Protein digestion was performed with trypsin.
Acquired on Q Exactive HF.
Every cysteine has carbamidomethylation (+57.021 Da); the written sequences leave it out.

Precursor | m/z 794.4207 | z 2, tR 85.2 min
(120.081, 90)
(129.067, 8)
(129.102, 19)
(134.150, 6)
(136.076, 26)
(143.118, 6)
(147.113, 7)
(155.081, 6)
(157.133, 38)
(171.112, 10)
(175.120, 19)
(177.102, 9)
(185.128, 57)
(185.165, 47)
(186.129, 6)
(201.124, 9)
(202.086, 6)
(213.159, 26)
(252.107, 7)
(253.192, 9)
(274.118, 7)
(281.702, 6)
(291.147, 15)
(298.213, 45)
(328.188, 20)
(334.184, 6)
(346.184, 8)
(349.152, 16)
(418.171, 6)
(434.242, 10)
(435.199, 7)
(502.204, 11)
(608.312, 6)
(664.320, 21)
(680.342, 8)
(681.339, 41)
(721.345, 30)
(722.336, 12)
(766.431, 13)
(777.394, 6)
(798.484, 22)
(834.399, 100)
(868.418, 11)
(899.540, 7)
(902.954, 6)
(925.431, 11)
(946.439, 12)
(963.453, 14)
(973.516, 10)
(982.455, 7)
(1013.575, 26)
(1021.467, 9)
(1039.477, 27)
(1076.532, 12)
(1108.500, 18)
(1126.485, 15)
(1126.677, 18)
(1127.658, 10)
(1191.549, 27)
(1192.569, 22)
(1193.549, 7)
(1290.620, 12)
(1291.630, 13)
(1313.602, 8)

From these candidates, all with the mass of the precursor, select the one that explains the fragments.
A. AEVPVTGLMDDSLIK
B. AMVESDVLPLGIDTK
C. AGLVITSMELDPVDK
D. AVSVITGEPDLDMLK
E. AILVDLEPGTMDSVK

The peptide is AILVDLEPGTMDSVK (E). Totals of matched b and y ions: 1 for A, 1 for B, 3 for C, 2 for D and 8 for E.

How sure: very strong
Fragment ions: 147.113 is y1 | 834.399 is y8 | 963.453 is y9 | 1076.532 is y10 | 1191.549 is y11 | 1290.620 is y12 | 185.128 is b2 | 298.213 is b3 | 129.102 is y1-18 | 157.133 is a2 | 328.188 is int. LVD | 186.129 is b2 iso1 | 1291.630 is y12 iso1